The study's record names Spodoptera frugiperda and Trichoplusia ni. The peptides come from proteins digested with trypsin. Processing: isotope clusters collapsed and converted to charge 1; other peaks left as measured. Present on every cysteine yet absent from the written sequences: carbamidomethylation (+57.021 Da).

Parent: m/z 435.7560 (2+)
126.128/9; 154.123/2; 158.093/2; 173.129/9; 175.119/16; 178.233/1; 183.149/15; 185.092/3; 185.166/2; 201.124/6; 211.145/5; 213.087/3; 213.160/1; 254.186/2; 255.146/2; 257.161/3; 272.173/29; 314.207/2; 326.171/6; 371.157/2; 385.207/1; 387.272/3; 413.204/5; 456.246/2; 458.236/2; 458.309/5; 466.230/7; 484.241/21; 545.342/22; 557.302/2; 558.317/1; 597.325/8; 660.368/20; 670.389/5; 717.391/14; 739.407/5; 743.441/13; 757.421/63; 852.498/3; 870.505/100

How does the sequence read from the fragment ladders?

The precursor ion (m/z 435.7560, charge 2+) has a neutral mass of 869.497 Da.

Reading from the C-terminal end, the y series starts at water plus a proton (19.018):
y1 175.119: +156.101 = R
y3 387.272: +212.153 = a gap (could be L/I + V, in either order)
y5 545.342: +158.070 = a gap (could be A + S, or G + T, in either order)
y6 660.368: +115.026 = D
y7 757.421: +97.053 = P
Final y -> MH+: 113.08 = L/I

With a proton (1.007) as the starting point, the b ladder from the N-terminus reads:
b2 211.145: +210.138 = a gap (could be L/I + P, in either order)
b3 326.171: +115.026 = D
b5 484.241: +158.070 = a gap (could be A + S, or G + T, in either order)
b6 597.325: +113.084 = L/I
Difference between MH+ less water and the last b ion: 255.17 = a gap (could be R + V, in either order)

The complement of y 175.119 lies 99.07 from b 597.325: V

Combined: LPD{158.070}LVR. These steps give only the mass of each gap. I and L are not distinguished.

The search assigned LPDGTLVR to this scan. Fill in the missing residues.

158.070 = GT (calculated 158.069)
Calculated mass 869.497 Da; observed 869.497 Da.

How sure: 98%
Assignments: p (870.505) | y7 (757.421) | y5 (545.342) | b5 (484.241) | y6 (660.368) | y1 (175.119) | a2 (183.149) | b6 (597.325) | b5-H2O (466.230) | b3 (326.171) | y7-H2O (739.407) | b2 (211.145) | y3 (387.272) | y2-NH3 (257.161) | PD-CO internal (185.092) | PD internal (213.087) | y1-NH3 (158.093) | LV-CO internal (185.166) | a5 (456.246) | TLV internal (314.207) | PDGT internal (371.157) | LV internal (213.160)